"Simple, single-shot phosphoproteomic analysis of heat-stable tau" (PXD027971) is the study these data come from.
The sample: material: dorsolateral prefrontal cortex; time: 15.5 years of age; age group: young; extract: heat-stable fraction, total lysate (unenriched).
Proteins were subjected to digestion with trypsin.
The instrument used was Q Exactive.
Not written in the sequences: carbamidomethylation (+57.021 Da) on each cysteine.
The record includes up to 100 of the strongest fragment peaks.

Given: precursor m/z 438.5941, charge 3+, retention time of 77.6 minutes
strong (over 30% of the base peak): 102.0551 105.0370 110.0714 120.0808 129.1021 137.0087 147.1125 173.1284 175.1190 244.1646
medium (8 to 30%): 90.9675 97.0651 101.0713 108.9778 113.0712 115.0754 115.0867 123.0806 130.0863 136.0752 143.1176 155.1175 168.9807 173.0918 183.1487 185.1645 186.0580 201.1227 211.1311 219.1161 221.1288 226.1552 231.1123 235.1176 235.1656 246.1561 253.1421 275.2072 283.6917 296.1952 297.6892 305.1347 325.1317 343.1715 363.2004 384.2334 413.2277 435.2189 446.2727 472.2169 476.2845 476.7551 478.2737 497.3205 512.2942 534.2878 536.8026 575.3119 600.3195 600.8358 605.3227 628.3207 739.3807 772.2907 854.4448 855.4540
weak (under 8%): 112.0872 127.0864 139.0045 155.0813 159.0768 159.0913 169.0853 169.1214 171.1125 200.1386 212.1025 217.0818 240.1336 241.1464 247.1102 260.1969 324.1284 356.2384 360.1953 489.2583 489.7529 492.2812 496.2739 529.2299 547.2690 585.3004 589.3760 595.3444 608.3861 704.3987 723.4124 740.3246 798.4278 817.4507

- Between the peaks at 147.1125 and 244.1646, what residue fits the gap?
  Spacing 97.0521 -> proline (P), residue mass 97.0528.

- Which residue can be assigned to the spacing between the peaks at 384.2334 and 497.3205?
  Peak-to-peak difference 113.0871; matches leucine or isoleucine (L/I), residue mass 113.0841.

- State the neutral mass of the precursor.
  Take the m/z, subtract 1.00728, multiply what remains by 3, and you get 1312.760 Da.

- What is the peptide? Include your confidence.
  LNRIPIEPHPK [firm, 99%]

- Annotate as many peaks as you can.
  102.0551 immonium E
110.0714 immonium H
112.0872 immonium R-NH3
129.1021 y1-H2O
130.0863 y1-NH3
147.1125 y1
200.1386 a2
226.1552 y2-H2O
244.1646 y2
297.6892 b5^2
356.2384 a3
384.2334 b3
478.2737 y4
497.3205 b4
600.8358 y10^2
817.4507 y7

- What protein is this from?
  APC membrane recruitment protein 2 (AMER2, F7HQM9, Macaca mulatta), residues 372 to 382; it is shared, with other genes numbering 2.

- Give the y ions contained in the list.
  y1, y2, y4, y7 and y10.